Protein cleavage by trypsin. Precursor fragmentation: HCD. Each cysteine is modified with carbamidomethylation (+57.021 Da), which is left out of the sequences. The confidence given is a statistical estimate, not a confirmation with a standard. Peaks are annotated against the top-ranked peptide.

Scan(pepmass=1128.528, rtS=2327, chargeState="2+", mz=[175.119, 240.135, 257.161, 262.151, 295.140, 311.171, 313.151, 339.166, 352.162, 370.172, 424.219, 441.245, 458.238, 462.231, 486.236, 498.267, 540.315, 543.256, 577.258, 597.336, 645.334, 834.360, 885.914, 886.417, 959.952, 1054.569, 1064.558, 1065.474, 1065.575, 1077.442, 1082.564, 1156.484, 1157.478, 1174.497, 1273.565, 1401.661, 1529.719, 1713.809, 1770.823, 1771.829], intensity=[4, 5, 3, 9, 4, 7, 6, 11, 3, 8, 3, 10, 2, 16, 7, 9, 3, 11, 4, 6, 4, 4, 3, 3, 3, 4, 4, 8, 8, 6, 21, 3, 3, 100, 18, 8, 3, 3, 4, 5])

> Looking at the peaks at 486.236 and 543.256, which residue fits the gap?
The gap equals 57.020 and corresponds to glycine (G), which has a residue mass of 57.021.

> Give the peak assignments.
175.119 -> y1 | 262.151 -> y2 | 462.231 -> y4 | 577.258 -> y5 | 834.360 -> y7 | 1077.442 -> y10 | 1174.497 -> y11 | 1273.565 -> y12 | 1401.661 -> y13 | 1529.719 -> y14 | 1713.809 -> y16 | 1770.823 -> y17 | 885.914 -> y17++ | 339.166 -> b3 | 486.236 -> b4 | 543.256 -> b5 | 1082.564 -> b10 | 1156.484 -> y11-H2O | 1157.478 -> y11-NH3 | 1064.558 -> b10-H2O | 311.171 -> a3 | 458.238 -> a4 | 1054.569 -> a10 | 257.161 -> int(QK) | 295.140 -> int(PSQ-H2O) | 313.151 -> int(PSQ) | 370.172 -> int(GPSQ) | 441.245 -> int(PSQK) | 540.315 -> int(PSQKV) | 886.417 -> y17++ iso1 | 1771.829 -> y17 iso1

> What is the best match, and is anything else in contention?
(pyro)-QNIFGPSQKVPGGEQEDAESR
Estimated probability: 0.99
Close rivals: -

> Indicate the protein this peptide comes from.
E3 ubiquitin-protein ligase RNF213 (RNF213, Q63HN8), residues 3020 to 3040.

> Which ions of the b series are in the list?
b3, b4, b5 and b10.

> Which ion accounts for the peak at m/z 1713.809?
The peak at m/z 1713.809 comes from y16, that is, the last 16 residues (PSQKVPGGEQEDAESR), charge 1+.

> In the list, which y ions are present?
y1, y2, y4, y5, y7, y10, y11, y12, y13, y14, y16 and y17.